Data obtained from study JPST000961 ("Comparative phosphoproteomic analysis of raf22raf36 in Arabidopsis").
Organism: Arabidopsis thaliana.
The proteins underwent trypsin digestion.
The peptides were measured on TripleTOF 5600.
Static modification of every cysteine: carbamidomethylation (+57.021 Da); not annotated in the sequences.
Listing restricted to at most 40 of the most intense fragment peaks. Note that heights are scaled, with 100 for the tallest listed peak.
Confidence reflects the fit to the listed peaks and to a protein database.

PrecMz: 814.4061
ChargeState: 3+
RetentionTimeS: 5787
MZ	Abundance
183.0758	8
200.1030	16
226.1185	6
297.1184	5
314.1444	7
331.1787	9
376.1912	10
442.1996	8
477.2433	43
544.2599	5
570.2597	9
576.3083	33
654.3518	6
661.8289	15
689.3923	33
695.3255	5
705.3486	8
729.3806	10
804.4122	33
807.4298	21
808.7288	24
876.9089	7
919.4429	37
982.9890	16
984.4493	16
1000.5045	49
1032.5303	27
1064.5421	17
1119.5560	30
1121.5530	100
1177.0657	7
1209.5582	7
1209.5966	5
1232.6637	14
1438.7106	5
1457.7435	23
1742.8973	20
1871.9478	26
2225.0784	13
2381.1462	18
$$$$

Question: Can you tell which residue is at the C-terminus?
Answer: Arginine, written R.

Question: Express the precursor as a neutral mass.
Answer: From (m/z − 1.00728) × 3 we get 2440.196 Da.

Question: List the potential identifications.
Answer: AQNQQEERPQLSLDDLVTSNR, probability 0.99

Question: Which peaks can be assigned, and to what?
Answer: 183.0758 b2-NH3 | 200.1030 b2 | 226.1185 PQ internal | 297.1184 b3-NH3 | 314.1444 b3 | 376.1912 y3 | 442.1996 b4 | 477.2433 y4 | 570.2597 b5 | 576.3083 y5 | 661.8289 b11 2+ | 689.3923 y6 | 705.3486 b12 2+ | 729.3806 y13 2+ | 804.4122 y7 | 807.4298 y14 2+ | 808.7288 parent-NH3 3+ | 876.9089 b15 2+ | 919.4429 y8 | 982.9890 b17 2+ | 984.4493 b8 | 1000.5045 y17 2+ | 1032.5303 y9 | 1064.5421 y18 2+ | 1119.5560 y10 | 1121.5530 y19 2+ | 1177.0657 y20-NH3 2+ | 1209.5582 b10 | 1232.6637 y11 | 1457.7435 y13 | 1742.8973 y15 | 1871.9478 y16 | 2225.0784 y19-NH3